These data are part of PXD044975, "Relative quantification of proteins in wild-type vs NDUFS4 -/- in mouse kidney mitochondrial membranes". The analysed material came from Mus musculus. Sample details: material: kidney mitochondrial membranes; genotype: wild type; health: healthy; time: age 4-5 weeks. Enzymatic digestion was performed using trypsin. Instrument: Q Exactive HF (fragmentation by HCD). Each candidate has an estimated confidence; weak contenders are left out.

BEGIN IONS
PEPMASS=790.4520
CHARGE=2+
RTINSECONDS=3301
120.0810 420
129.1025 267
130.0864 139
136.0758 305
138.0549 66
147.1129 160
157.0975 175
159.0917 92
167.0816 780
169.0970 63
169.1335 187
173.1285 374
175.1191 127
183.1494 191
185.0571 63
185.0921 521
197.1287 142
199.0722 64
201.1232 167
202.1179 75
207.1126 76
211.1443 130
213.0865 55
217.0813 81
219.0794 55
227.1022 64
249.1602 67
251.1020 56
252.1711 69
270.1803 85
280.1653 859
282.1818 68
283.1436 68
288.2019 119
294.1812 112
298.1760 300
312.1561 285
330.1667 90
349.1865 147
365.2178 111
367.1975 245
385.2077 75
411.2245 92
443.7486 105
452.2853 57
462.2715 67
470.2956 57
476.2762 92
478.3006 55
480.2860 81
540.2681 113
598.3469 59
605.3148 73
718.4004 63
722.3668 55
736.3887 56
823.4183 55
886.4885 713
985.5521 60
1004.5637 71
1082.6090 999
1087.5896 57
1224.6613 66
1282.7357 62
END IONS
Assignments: 147.1129 (y(1) +K) | 476.2762 (y(4) +ESL) | 605.3148 (y(5) +E) | 718.4004 (y(6) +L) | 886.4885 (y(8) +PA) | 443.7486 (y(8)++) | 985.5521 (y(9) +V) | 1082.6090 (y(10) +P) | 598.3469 (y(11)++ +L) | 1282.7357 (y(12) +S) | 201.1232 (b(2) +SL) | 298.1760 (b(3) +P) | 385.2077 (b(4) +S) | 129.1025 (y(1)-H2O) | 130.0864 (y(1)-NH3) | 280.1653 (b(3)-H2O) | 367.1975 (b(4)-H2O) | 480.2860 (b(5)-H2O) | 173.1285 (a(2)) | 270.1803 (a(3)) | 157.0975 (int(PS-CO)) | 167.0816 (int(PS-H2O)) | 169.0970 (int(PA)) | 169.1335 (int(PV-CO)) | 183.1494 (int(LP-CO)) | 185.0921 (int(PS)) | 197.1287 (int(PV)) | 199.0722 (int(ES-H2O)) | 211.1443 (int(LP)) | 217.0813 (int(ES)) | 282.1818 (int(PAL)) | 294.1812 (int(PVP)) | 312.1561 (int(ESL-H2O)) | 330.1667 (int(ESL)) | 365.2178 (int(PVPA)) | 411.2245 (int(PALE)) | 478.3006 (int(PVPAL)) | 540.2681 (int(PALEE))
Candidate sequences:
1. SLPSLPVPALEESLK - near certain, 99%
Mods: none
Molecular formula: C72H122N16O23
Calculated mass: 1578.8869 Da
Precursor error: +1.6 ppm
Explained intensity: 77%
Cleavages seen: 10 of 14
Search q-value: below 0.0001
Protein match: Peroxisomal carnitine O-octanoyltransferase (Crot, Q9DC50)
Cleavage: one end was not made by the enzyme
Order not shown by the fragments: S1-L2, P8-A9, E12-L14